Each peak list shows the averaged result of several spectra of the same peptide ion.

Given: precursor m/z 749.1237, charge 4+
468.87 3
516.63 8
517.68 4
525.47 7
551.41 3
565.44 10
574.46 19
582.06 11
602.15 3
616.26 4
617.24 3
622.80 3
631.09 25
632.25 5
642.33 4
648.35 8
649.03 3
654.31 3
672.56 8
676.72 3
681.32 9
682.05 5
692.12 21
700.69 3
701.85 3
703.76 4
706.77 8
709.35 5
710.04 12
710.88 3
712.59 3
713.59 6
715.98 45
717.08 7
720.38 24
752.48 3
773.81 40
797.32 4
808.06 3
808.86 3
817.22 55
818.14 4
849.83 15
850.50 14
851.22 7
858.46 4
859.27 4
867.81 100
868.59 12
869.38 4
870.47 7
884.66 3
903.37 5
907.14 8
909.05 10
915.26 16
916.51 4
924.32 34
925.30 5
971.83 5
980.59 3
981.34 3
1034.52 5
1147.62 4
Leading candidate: LRPSNS[Phospho]DPSLLTSYSNIHALQETLTR (0.65); else LRPS[Phospho]NSDPSLLTSYSNIHALQETLTR (0.25)
These differ only in where the modification sits.
Matched peaks (top candidate):
- y15(2+), 867.81
- y14(2+), 817.22
- y13(2+), 773.81
- y16(2+), 924.32
- b11(2+), 631.09
- y12(2+), 692.12
- b10(2+), 574.46
- b15(2+), 849.83
- b11-H3PO4(2+), 582.06
- y24(3+), 909.05
- b12(2+), 681.32
- b10-H3PO4(2+), 525.47
- b9, 1034.52
- b10, 1147.62
- b7-H3PO4, 752.48
- y17(2+), 980.59
- b9-H3PO4(2+), 468.87

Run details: The sample was sourced from Plasmodium falciparum. Acquired with CID fragmentation. MS2 resolution: low (0.5 m/z tolerance).